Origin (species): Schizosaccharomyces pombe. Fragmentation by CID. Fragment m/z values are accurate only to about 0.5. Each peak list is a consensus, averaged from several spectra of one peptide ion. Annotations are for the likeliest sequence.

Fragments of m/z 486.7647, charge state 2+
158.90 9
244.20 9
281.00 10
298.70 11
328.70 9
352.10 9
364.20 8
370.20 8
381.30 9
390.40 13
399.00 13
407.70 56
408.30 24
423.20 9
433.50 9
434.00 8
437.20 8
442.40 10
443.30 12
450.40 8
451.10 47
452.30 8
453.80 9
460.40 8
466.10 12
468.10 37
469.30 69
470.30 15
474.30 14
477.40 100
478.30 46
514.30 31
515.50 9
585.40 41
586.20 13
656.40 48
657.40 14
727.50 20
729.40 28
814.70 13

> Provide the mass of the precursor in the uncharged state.
With 1.00728 as the proton mass, (m/z − 1.00728) × 2 = 971.515 Da.

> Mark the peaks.
244.20 is y2, 328.70 is y6++, 364.20 is y7++, 370.20 is b5-H2O, 407.70 is y8++, 443.30 is y9++, 477.40 is prec-H2O++, 514.30 is y4, 585.40 is y5, 656.40 is y6, 657.40 is y6 M+1, 727.50 is y7, 729.40 is b8

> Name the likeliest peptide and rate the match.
{"SASAAANRPK": "99%"}